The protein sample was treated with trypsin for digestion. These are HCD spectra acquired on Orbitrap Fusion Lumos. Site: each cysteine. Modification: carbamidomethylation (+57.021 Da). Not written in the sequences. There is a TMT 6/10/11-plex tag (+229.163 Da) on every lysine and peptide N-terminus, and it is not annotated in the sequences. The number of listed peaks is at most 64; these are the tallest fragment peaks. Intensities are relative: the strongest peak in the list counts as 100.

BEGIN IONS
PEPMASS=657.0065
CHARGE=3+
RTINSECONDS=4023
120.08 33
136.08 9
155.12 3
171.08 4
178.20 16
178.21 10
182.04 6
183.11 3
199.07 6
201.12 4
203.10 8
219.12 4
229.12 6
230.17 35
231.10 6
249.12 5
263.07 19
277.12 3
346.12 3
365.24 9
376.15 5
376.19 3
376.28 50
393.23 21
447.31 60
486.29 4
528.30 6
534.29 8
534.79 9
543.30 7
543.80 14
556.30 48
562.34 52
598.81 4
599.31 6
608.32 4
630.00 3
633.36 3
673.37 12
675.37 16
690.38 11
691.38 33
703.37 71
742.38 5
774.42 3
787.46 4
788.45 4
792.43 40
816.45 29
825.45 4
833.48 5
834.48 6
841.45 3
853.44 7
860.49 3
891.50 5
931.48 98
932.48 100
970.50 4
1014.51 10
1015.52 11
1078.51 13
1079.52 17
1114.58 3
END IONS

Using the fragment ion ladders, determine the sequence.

Converting the precursor at m/z 657.0065 (3+) to neutral mass gives 1967.998 Da.

From a start of water plus a proton (19.018), the y ions read from the C-terminal end:
y1 376.28: +357.26 = K(+229.16)
y2 447.31: +71.03 = A
y3 562.34: +115.03 = D
y4 691.38: +129.04 = E
y5 792.43: +101.05 = T
y6 891.50: +99.07 = V
Subtract the last y ion from the whole peptide (MH+): 1077.50 = a gap (residues unknown)

b ions, from the N-terminus, starting at a proton (1.007):
b1 393.23: +392.22 = Y with the terminal +229.16
b2 556.30: +163.07 = Y
b3 703.37: +147.07 = F
b4 816.45: +113.08 = L/I
b5 931.48: +115.03 = D
b6 1078.51: +147.03 = M(+15.99)

Answer: the peptide is YYFLDM(ox)VTEDAK, with calculated mass 1967.996 Da. The ladders do not distinguish L from I.

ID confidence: high
Explained peaks: 932.48 [b5 iso1], 931.48 [b5], 703.37 [b3], 447.31 [y2], 562.34 [y3], 376.28 [y1], 556.30 [b2], 792.43 [y5], 230.17 [tag ion], 691.38 [y4], 120.08 [imm. F], 816.45 [b4], 393.23 [b1], 263.07 [int. DM(ox)], 675.37 [a3], 1078.51 [b6], 673.37 [y4-H2O], 1015.52 [b6-CH4SO iso1], 1014.51 [b6-CH4SO], 136.08 [imm. Y], 365.24 [a1], 203.10 [int. TE-CO], 229.12 [int. LD], 528.30 [a2], 231.10 [int. TE], 891.50 [y6], 376.15 [int. LDM(ox)], 201.12 [int. VT], 788.45 [a4], 183.11 [int. VT-H2O], 376.19 [int. FLD], 774.42 [y5-H2O], 346.12 [int. TED]